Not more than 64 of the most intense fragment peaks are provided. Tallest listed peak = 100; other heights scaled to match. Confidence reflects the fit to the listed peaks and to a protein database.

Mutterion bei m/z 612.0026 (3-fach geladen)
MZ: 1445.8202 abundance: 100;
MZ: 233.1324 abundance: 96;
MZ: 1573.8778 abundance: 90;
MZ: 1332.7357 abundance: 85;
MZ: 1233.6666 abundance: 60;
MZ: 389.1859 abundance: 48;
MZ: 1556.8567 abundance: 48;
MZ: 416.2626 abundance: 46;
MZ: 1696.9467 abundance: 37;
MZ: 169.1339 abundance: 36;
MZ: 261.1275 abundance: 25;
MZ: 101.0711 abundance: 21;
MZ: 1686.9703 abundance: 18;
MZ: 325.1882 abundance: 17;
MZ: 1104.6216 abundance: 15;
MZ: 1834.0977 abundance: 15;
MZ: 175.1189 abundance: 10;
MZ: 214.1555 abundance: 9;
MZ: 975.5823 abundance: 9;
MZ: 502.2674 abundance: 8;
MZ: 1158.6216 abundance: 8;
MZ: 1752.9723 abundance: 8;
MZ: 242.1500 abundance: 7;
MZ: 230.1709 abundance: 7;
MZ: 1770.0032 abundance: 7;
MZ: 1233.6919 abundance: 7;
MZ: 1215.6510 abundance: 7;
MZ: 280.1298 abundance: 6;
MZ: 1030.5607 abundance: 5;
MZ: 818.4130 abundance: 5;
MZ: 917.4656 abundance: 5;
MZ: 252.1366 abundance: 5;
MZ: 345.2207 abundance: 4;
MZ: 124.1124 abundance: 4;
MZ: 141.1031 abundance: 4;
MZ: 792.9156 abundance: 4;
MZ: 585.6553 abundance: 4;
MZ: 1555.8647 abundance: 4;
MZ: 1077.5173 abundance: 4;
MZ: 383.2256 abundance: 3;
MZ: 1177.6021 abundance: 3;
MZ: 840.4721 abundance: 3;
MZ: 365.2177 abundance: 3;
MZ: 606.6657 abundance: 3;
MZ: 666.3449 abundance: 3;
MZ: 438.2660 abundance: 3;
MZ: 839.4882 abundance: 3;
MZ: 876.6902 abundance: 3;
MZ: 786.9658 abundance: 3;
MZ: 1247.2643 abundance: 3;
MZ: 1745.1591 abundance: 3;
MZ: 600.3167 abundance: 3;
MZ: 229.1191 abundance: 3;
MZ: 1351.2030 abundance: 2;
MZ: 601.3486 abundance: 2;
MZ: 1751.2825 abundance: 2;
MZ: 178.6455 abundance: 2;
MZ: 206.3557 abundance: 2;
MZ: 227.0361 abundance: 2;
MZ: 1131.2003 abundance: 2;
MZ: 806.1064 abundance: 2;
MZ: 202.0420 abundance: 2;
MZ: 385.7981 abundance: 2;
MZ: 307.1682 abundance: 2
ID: M(ox)LQLVEESK(tmt)DAGIR (confidence 99%)
Theoretical neutral mass: 1832.9869 Da | Precursor mass error: -0.5 ppm | Explained intensity: 76% | Species: Mus musculus | Neutral mass: 1832.986 Da | Order taken from the database: S8-D10, A11-I13
Explained peaks: 175.12 is y1, 416.26 is y4, 975.58 is y7, 1104.62 is y8, 1233.67 is y9, 1332.74 is y10, 1445.82 is y11, 1573.88 is y12, 1686.97 is y13, 261.13 is b2, 389.19 is b3, 502.27 is b4, 1215.65 is y9-H2O, 1555.86 is y12-H2O, 1556.86 is y12-NH3, 325.19 is b3-CH4SO, 233.13 is a2, 214.16 is internal LQ-CO, 229.12 is internal VE, 242.15 is internal LQ, 601.35 is internal K(tmt)DAG, 101.07 is imm(Q), 230.17 is whole tag

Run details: The sample under study is from Mus musculus. Proteolysis: trypsin. The peptides were measured on LTQ Orbitrap Velos. Fragment m/z values are singly charged equivalents where a charge could be assigned, and as recorded otherwise.